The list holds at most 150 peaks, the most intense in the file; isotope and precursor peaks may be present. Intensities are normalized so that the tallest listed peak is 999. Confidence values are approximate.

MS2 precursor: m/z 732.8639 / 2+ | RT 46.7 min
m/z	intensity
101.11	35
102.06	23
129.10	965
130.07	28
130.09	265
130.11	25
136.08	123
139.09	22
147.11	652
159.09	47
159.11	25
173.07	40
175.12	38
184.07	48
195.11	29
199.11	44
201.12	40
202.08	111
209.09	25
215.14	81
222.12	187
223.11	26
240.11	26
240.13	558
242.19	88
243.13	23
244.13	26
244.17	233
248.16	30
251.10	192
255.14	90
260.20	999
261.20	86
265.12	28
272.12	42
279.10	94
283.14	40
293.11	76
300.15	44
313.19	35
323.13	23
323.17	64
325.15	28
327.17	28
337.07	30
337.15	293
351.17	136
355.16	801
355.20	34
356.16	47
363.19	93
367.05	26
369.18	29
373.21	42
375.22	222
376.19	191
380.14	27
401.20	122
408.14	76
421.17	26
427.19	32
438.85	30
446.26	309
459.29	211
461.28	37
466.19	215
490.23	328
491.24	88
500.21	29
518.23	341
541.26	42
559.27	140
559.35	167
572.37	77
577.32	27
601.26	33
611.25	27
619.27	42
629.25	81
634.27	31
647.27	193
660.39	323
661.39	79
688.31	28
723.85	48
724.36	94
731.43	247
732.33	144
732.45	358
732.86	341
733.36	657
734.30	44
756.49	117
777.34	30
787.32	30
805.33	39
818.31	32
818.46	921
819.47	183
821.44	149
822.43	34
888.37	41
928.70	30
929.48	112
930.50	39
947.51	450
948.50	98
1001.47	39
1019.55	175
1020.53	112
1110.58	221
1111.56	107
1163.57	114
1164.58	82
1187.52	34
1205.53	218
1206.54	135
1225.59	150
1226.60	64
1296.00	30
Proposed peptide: [Gln->pyro-Glu]-QKDYESATLADIK (99%)
Calculated monoisotopic mass: 1463.7144 Da | Share of listed intensity explained: 68% | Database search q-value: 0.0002 | Precursor neutral mass: 1463.713 Da
Peak identities: {"260.20": "y2", "129.10": "y1-H2O", "818.46": "y8", "355.16": "b3", "147.11": "y1", "240.13": "b2", "947.51": "y9", "732.86": "prec++", "518.23": "b4", "490.23": "a4", "660.39": "y6", "446.26": "y4", "337.15": "b3-H2O", "130.09": "y1-NH3", "375.22": "y3", "1110.58": "y10", "1205.53": "b11", "647.27": "b5", "251.10": "int. DY-CO", "222.12": "b2-H2O", "819.47": "y8 13C", "559.35": "y5", "1225.59": "y11", "1206.54": "b11 13C", "136.08": "Imm-Y", "401.20": "int. TLAD", "929.48": "y9-H2O", "948.50": "y9 13C", "279.10": "int. DY", "724.36": "prec-NH3++", "242.19": "y2-H2O", "261.20": "y2 13C", "629.25": "b5-H2O", "215.14": "int. TL", "661.39": "y6 13C", "293.11": "int. YE", "408.14": "int. DYE", "1226.60": "y11 13C", "723.85": "prec-H2O++", "356.16": "b3 13C", "300.15": "int. LAD", "619.27": "a5", "373.21": "int. SATL", "888.37": "b8-H2O", "805.33": "b7", "101.11": "Imm-K", "1187.52": "b11-H2O", "777.34": "a7", "787.32": "b7-H2O", "500.21": "b4-H2O", "327.17": "a3", "265.12": "int. YE-CO", "380.14": "int. YES", "223.11": "b2-NH3", "244.13": "int. KD", "130.11": "y1-H2O 13C", "102.06": "Imm-E"}

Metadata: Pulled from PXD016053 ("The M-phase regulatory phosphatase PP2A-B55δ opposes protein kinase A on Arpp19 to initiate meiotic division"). Material from Xenopus laevis was analysed. Enzyme used for proteolysis: trypsin. MS/MS acquired on Q Exactive Plus.